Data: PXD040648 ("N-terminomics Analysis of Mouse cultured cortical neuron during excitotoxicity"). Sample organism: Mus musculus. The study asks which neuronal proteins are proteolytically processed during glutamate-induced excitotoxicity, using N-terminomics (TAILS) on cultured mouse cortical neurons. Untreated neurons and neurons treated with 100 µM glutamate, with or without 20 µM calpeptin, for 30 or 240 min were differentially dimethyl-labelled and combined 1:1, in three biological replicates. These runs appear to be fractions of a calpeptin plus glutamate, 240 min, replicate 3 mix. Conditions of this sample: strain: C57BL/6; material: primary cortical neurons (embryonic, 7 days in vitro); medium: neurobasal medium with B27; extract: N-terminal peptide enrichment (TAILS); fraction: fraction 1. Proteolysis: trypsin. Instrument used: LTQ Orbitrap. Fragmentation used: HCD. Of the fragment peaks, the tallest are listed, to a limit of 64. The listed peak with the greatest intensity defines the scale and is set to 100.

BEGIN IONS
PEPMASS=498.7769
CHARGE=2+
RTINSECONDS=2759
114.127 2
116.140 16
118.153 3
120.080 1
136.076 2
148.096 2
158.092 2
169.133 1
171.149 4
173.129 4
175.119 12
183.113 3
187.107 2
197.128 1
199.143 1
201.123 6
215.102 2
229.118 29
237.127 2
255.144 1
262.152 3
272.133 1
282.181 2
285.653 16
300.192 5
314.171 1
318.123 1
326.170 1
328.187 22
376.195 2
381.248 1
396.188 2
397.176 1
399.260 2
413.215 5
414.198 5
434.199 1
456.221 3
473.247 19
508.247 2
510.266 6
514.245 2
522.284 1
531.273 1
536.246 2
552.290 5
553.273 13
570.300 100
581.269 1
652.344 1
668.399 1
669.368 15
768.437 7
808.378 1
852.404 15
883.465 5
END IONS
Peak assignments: {"y1-17": 158.092, "int VP-28": 169.133, "int VV-28": 171.149, "y1": 175.119, "int DV-28": 187.107, "int VP": 197.128, "int VV": 199.143, "a2": 201.123, "int DV": 215.102, "b2": 229.118, "y4(2+)": 237.127, "y2-17": 272.133, "y5(2+)": 285.653, "a3": 300.192, "int DVV": 314.171, "b3": 328.187, "y3": 376.195, "int PPSN": 396.188, "y4-17": 456.221, "y4": 473.247, "y5-18": 552.290, "y5-17": 553.273, "y5": 570.300, "y6-17": 652.344, "y6": 669.368, "y7": 768.437, "y8": 883.465}
Leading candidate: LDVVPPSNR
Confidence in the match: 99%
Next best: none
Modified residues: none; Chemical formula: C43H73N13O14; Error: -0.7 ppm; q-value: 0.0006; Protein match: Coxsackievirus and adenovirus receptor homolog (Cxadr, P97792); Residues: 227-235; Species: Mus musculus; Order not fixed by the main ion series: S7-N8